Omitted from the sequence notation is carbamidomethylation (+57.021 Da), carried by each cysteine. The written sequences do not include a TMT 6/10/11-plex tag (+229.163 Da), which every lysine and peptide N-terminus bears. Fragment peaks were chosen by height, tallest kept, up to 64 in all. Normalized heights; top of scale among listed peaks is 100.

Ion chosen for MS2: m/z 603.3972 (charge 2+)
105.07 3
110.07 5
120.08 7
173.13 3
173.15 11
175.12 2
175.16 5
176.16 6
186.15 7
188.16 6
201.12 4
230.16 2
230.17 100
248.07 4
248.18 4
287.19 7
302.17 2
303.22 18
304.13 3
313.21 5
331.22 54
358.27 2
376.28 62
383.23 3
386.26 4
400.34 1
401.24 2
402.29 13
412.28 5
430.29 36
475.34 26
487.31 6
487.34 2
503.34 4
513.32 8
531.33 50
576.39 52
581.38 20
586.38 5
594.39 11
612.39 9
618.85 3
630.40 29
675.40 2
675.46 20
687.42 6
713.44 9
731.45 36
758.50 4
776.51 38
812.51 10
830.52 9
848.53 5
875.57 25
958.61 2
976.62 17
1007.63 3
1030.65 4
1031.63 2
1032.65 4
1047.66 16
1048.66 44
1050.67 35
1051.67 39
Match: TVTVTVK
Probability correct: 0.99
Calculated monoisotopic mass: 1204.7797 Da
Cleavages seen: 6 of 6
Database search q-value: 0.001
Neutral mass: 1204.780 Da
Peak annotations:
376.28 → y1
475.34 → y2
576.39 → y3
675.46 → y4
776.51 → y5
875.57 → y6
331.22 → b1
430.29 → b2
531.33 → b3
630.40 → b4
731.45 → b5
830.52 → b6
358.27 → y1-H2O
758.50 → y5-H2O
412.28 → b2-H2O
513.32 → b3-H2O
612.39 → b4-H2O
713.44 → b5-H2O
812.51 → b6-H2O
303.22 → a1
402.29 → a2
503.34 → a3
594.39 → parent-H2O^2+
173.13 → internal VT-CO
201.12 → internal VT
302.17 → internal TVT
401.24 → internal VTVT
230.17 → cleaved tag

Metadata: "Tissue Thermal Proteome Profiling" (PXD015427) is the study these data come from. The origin of the sample is Rattus norvegicus. The peptides come from proteins digested with trypsin. For these measurements the instrument was Q Exactive and fragmentation was done by HCD.